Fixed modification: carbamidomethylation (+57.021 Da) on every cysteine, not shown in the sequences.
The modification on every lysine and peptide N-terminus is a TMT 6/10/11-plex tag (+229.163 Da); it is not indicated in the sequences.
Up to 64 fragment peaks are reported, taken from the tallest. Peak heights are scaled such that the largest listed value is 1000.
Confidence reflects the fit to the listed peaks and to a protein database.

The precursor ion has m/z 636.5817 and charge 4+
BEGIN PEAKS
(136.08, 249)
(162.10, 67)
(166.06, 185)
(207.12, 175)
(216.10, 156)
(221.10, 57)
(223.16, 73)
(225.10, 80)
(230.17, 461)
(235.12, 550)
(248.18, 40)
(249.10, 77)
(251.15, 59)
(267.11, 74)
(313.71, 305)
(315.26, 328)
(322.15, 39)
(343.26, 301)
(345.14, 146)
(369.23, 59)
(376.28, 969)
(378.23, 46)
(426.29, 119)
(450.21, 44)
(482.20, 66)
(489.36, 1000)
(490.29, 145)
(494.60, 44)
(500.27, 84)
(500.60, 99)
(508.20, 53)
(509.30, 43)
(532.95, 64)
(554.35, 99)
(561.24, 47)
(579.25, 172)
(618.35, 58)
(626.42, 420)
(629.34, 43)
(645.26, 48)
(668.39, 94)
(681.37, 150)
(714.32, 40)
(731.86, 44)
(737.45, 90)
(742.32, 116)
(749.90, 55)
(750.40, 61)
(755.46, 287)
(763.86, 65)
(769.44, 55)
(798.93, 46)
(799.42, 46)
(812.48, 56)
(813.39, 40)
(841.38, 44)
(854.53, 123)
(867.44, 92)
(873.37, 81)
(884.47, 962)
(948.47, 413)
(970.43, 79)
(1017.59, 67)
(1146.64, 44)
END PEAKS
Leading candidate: IM[Oxidation]QNTDPHSQEYVEHLK
Est. probability: 99%
Not ruled out: -
Mods: oxidation on M2; Chemical formula: C105[13C]8H177N27[15N]2O35S; Monoisotopic mass: 2542.2892 Da; Error: +3.3 ppm; Cleavages seen: 13 of 16; From protein: Eukaryotic translation initiation factor 3 subunit C (Eif3c, Q8R1B4); Protein's organism: Mus musculus; Neutral mass: 2542.298 Da; Stretches of unproven order: N4-D6, S9-Q10
Fragment assignments: imm(Y) = 136.08; PH-CO internal = 207.12; NT internal = 216.10; HL-CO internal = 223.16; HS internal = 225.10; whole tag = 230.17; PH internal = 235.12; EH-H2O internal = 249.10; HL internal = 251.15; EH internal = 267.11; y3++ = 313.71; a1 = 315.26; PHS internal = 322.15; b1 = 343.26; SQE internal = 345.14; y4-H2O++ = 369.23; y1 = 376.28; y4++ = 378.23; b2-CH4SO = 426.29; PHSQ internal = 450.21; HSQE internal = 482.20; y2 = 489.36; b2 = 490.29; y10+++ = 500.27; y10+++ iso1 = 500.60; SQEY internal = 508.20; y6++ = 509.30; b3-CH4SO = 554.35; PHSQE internal = 579.25; b3 = 618.35; y3 = 626.42; y8-NH3++ = 629.34; b4-CH4SO = 668.39; y9++ = 681.37; y4-H2O = 737.45; PHSQEY internal = 742.32; y10++ = 749.90; y10++ iso1 = 750.40; y4 = 755.46; b11++ = 763.86; b5-CH4SO = 769.44; y5 = 854.53; b6-CH4SO = 884.47; b6 = 948.47; y6 = 1017.59; y7 = 1146.64

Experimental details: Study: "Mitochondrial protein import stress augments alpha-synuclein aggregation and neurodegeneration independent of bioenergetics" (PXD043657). The sample was taken from Mus musculus. Mouse model of Parkinson disease expressing A53T alpha-synuclein was compared with the same model carrying a mild mitochondrial protein import clogger (Ant1 mutant). Detergent-insoluble fractions of spinal cord were analysed by TMT proteomics to find co-aggregating mitochondrial proteins. The sample: material: spinal cord, Triton X-100 insoluble fraction; extract: 0.5% Triton X-100 insoluble fraction. Protein digestion was performed with trypsin. Analysis was carried out on Orbitrap Fusion Lumos.